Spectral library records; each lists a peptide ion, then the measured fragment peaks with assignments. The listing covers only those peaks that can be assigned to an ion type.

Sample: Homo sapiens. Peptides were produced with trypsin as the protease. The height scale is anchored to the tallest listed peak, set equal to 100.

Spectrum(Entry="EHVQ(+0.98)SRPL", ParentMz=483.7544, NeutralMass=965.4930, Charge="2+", mz_values=np.array([129.113,229.155,239.114,249.098,267.109,348.165,366.179,373.181,472.292,601.331,700.402,720.342,837.460]), intensity_values=np.array([5,8,7,67,44,6,9,5,22,60,100,7,28]), ion=["imm(R)","y2","a2","b2-H2O","b2","b3-H2O","b3","internal-Q(+0.98)SR","y4","y5","y6","b6-H2O","y7"])
Probability: 99%

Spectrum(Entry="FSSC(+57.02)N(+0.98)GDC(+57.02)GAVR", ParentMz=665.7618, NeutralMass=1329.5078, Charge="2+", mz_values=np.array([120.081,133.043,175.118,207.114,217.098,235.109,402.250,505.198,562.278,734.327,849.347,1009.388,1096.415,1183.456]), intensity_values=np.array([80,35,35,21,12,13,8,12,28,42,100,34,30,18]), ion=["imm(F)","imm(C(cam))","y1","a2","b2-H2O","b2","y4","y9++","y5","y7","y8","y9","y10","y11"])
Probability: 99%